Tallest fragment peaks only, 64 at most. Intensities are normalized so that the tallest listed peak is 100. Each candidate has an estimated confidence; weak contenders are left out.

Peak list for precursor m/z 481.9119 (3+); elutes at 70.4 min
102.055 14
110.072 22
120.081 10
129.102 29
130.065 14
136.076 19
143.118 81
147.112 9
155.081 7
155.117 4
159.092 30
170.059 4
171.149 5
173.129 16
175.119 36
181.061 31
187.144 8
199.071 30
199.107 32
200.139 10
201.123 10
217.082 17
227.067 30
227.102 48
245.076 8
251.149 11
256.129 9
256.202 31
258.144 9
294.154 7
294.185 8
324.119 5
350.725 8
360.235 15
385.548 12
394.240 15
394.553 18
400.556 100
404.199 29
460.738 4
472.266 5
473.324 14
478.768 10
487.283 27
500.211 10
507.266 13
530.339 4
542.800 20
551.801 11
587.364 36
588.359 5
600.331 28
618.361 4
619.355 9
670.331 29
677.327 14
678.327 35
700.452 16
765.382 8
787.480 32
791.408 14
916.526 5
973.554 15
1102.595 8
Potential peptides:
  EDPEWSLNIK[+57.0215]R 0.90
Mods: carbamidomethylation on K10 | Molecular formula: C63H98N18O21 | Calculated monoisotopic mass: 1442.7154 Da | Precursor mass error: -1.1 ppm | Matched intensity: 44% | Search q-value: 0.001 | Protein: Vitellogenin (NEMVEDRAFT_v1g205229, A7S177) | Protein positions: 195-205 | Taxon: Nematostella vectensis | Measured neutral mass: 1442.714 Da
Fragment matches: {"a1": 102.055, "imm(W)": 159.092, "y1": 175.119, "a2": 217.082, "b2-H2O": 227.067, "b2": 245.076, "y4 2+": 294.185, "b3-H2O": 324.119, "y5 2+": 350.725, "y2": 360.235, "y6 2+": 394.240, "y9 3+": 400.556, "y3": 473.324, "y7-NH3 2+": 478.768, "y7 2+": 487.283, "internal-PEWS": 500.211, "y8-H2O 2+": 542.800, "y8 2+": 551.801, "y4": 587.364, "y9 2+": 600.331, "y5": 700.452, "y6": 787.480, "y7": 973.554, "y8": 1102.595}

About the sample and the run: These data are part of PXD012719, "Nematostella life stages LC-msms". The specimen is from Nematostella vectensis. Proteolysis was carried out with trypsin. Precursors were fragmented using HCD; instrument: Q Exactive.